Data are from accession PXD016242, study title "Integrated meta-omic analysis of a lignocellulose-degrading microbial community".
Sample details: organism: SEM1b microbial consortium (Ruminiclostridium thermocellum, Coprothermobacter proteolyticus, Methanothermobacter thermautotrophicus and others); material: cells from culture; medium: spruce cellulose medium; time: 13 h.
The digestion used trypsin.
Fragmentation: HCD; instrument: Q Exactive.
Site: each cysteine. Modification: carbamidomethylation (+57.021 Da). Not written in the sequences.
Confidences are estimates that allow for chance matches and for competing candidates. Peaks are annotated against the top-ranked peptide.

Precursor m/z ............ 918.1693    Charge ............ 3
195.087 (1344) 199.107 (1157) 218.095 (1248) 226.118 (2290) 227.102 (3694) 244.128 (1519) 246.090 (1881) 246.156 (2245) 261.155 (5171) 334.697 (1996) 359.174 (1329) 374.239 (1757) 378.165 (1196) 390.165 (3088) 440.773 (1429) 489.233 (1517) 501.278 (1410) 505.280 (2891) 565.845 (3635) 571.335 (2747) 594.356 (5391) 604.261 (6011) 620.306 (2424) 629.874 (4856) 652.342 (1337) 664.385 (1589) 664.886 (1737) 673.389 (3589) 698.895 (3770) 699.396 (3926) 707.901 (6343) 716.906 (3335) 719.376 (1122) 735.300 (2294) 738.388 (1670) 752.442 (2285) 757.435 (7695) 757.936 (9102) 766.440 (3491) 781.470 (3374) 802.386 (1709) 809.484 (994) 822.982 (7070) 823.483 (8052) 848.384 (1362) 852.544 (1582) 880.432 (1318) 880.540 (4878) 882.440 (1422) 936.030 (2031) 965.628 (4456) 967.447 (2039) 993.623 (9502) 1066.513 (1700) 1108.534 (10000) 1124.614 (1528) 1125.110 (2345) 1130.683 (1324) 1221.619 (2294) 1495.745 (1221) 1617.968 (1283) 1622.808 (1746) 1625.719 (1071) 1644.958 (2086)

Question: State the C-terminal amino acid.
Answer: Lysine (K).

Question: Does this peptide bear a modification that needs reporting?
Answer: None to report.

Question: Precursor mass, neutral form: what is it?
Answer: The calculation (m/z − 1.00728) × 3 returns 2751.486 Da.

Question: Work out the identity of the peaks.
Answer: 261.16 = y2 +NK | 374.24 = y3 +I | 505.28 = y4 +M | 620.31 = y5 +D | 719.38 = y6 +V | 882.44 = y7 +Y | 1108.53 = y9 +PE | 1221.62 = y10 +I | 1622.81 = y15 | 880.43 = y16++ +H | 571.34 = b5 | 334.70 = b6++ +P | 781.47 = b7 +I | 880.54 = b8 +V | 440.77 = b8++ | 993.62 = b9 +L | 1130.68 = b10 +H | 565.85 = b10++ | 594.36 = b11++ +G | 629.87 = b12++ +A | 673.39 = b13++ +S | 716.91 = b14++ +S | 766.44 = b15++ +V | 1644.96 = b16 +I | 822.98 = b16++ | 936.03 = b18++ +PE | 1124.61 = b21++ +YVD | 244.13 = y2-NH3 | 664.39 = b13-H2O++ | 707.90 = b14-H2O++ | 757.44 = b15-H2O++ | 852.54 = a8 | 965.63 = a9 | 195.09 = int HG | 199.11 = int PE-CO | 227.10 = int PE | 359.17 = int MIN | 378.17 = int YVD | 390.17 = int PEY | 489.23 = int PEYV | 604.26 = int PEYVD | 735.30 = int PEYVDM | 664.89 = b13-H2O++ 13C | 757.94 = b15-H2O++ 13C | 823.48 = b16++ 13C | 1125.11 = b21++ 13C

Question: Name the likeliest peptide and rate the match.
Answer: RLPGFPIVLHGASSVIPEYVDMINK - very high, 99%

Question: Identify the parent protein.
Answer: Fructose-bisphosphate aldolase (Cthe_0349, A3DCA8, Acetivibrio thermocellus), residues 202 to 226.

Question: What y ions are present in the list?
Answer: y2, y3, y4, y5, y6, y7, y9, y10, y15 and y16.

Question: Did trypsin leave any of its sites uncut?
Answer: 1, after R1.

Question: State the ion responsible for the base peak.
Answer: m/z 1108.534 is labelled y9, which refers to the last 9 residues (PEYVDMINK), charge 1+.